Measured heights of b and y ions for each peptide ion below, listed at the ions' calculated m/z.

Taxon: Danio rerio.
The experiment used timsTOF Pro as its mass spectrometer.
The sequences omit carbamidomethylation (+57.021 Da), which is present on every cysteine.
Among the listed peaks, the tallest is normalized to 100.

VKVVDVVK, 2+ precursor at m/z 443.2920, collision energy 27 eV
(228.171, 23) (b2)
(246.181, 21) (y2)
(327.239, 32) (b3)
(345.250, 13) (y3)
(426.307, 19) (b4)
(460.277, 42) (y4)
(541.334, 26) (b5)
(559.345, 100) (y5)
(640.403, 14) (b6)
(658.413, 73) (y6)
(739.471, 5) (b7)
(786.508, 11) (y7)

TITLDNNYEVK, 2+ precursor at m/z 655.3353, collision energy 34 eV
(215.139, 72) (b2)
(246.181, 70) (y2)
(316.187, 43) (b3)
(375.224, 56) (y3)
(538.287, 100) (y4)
(652.330, 95) (y5)
(658.341, 14) (b6)
(766.373, 54) (y6)
(881.400, 67) (y7)
(994.484, 28) (y8)
(1095.532, 28) (y9)
(1208.616, 11) (y10)

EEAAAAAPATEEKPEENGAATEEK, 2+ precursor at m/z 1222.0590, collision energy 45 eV
(401.167, 98) (b4)
(472.204, 100) (b5)
(543.241, 73) (b6)
(577.283, 16) (y5)
(614.278, 69) (b7)
(1012.458, 17) (b11)
(1174.522, 14) (y11)

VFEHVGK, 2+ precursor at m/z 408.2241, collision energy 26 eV
(204.134, 18) (y2)
(247.144, 41) (b2)
(303.203, 45) (y3)
(440.262, 100) (y4)
(513.246, 53) (b4)
(569.304, 84) (y5)
(612.314, 21) (b5)
(669.336, 9) (b6)
(716.373, 49) (y6)

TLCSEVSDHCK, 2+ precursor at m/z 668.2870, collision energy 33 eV
(215.139, 58) (b2)
(307.143, 46) (y2)
(375.170, 59) (b3)
(444.202, 36) (y3)
(462.202, 51) (b4)
(559.229, 26) (y4)
(591.244, 11) (b5)
(646.261, 100) (y5)
(690.313, 26) (b6)
(745.330, 25) (y6)
(777.345, 8) (b7)
(874.372, 31) (y7)
(961.404, 71) (y8)
(1029.431, 37) (b9)
(1121.435, 8) (y9)

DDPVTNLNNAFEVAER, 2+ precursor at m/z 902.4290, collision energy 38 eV
(304.162, 38) (y2)
(328.114, 33) (b3)
(375.199, 80) (y3)
(427.182, 57) (b4)
(474.267, 24) (y4)
(528.230, 23) (b5)
(603.310, 76) (y5)
(642.273, 12) (b6)
(750.378, 56) (y6)
(755.357, 43) (b7)
(821.415, 100) (y7)
(869.400, 27) (b8)
(935.458, 47) (y8)
(983.443, 41) (b9)
(1049.501, 25) (y9)
(1054.480, 25) (b10)
(1162.585, 11) (y10)
(1276.628, 11) (y11)

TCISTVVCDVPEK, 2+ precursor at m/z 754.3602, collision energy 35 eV
(262.086, 75) (b2)
(276.155, 80) (y2)
(373.208, 53) (y3)
(375.170, 100) (b3)
(462.202, 60) (b4)
(472.277, 73) (y4)
(563.249, 40) (b5)
(587.304, 80) (y5)
(662.318, 87) (b6)
(747.334, 33) (y6)
(846.403, 40) (y7)
(945.471, 22) (y8)
(1046.519, 58) (y9)
(1133.551, 89) (y10)
(1246.635, 42) (y11)

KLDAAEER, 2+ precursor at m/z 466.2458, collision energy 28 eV
(242.186, 6) (b2)
(304.162, 10) (y2)
(357.213, 13) (b3)
(428.250, 18) (b4)
(433.204, 10) (y3)
(499.287, 15) (b5)
(504.241, 13) (y4)
(575.278, 84) (y5)
(628.330, 6) (b6)
(690.305, 100) (y6)
(757.373, 2) (b7)
(803.389, 38) (y7)

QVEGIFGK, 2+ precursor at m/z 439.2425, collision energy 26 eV
(204.134, 49) (y2)
(351.203, 100) (y3)
(357.177, 10) (b3)
(414.198, 10) (b4)
(464.287, 19) (y4)
(521.308, 72) (y5)
(650.351, 57) (y6)
(731.372, 15) (b7)
(749.419, 21) (y7)

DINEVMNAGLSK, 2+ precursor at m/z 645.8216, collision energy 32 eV
(229.118, 28) (b2)
(234.145, 33) (y2)
(343.161, 68) (b3)
(347.229, 49) (y3)
(404.250, 100) (y4)
(472.204, 31) (b4)
(475.287, 81) (y5)
(571.272, 29) (b5)
(589.330, 88) (y6)
(720.371, 14) (y7)
(819.439, 29) (y8)
(948.482, 32) (y9)
(1062.525, 78) (y10)

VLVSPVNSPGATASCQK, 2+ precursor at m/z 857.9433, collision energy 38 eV
(275.171, 29) (y2)
(312.228, 100) (b3)
(399.260, 53) (b4)
(435.202, 32) (y3)
(496.313, 52) (b5)
(522.234, 73) (y4)
(593.271, 44) (y5)
(595.381, 31) (b6)
(694.319, 49) (y6)
(709.424, 52) (b7)
(765.356, 24) (y7)
(796.456, 96) (b8)
(822.377, 33) (y8)
(919.430, 16) (y9)
(950.531, 37) (b10)
(1006.462, 12) (y10)
(1120.505, 35) (y11)
(1219.574, 43) (y12)
(1316.626, 48) (y13)
(1403.658, 12) (y14)
(1502.727, 35) (y15)

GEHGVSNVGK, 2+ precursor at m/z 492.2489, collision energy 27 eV
(187.071, 45) (b2)
(204.134, 7) (y2)
(303.203, 20) (y3)
(324.130, 47) (b3)
(381.152, 70) (b4)
(417.246, 15) (y4)
(480.220, 22) (b5)
(504.278, 35) (y5)
(567.252, 17) (b6)
(603.346, 21) (y6)
(660.367, 100) (y7)
(681.295, 56) (b7)
(780.363, 36) (b8)
(797.426, 32) (y8)
(837.385, 41) (b9)

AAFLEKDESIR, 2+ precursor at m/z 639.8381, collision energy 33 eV
(288.203, 26) (y2)
(290.150, 94) (b3)
(375.235, 100) (y3)
(403.234, 37) (b4)
(504.278, 78) (y4)
(532.277, 8) (b5)
(619.305, 83) (y5)
(747.400, 50) (y6)
(775.398, 15) (b7)
(876.442, 61) (y7)
(904.441, 12) (b8)
(989.526, 29) (y8)
(991.473, 6) (b9)
(1104.557, 24) (b10)
(1136.595, 35) (y9)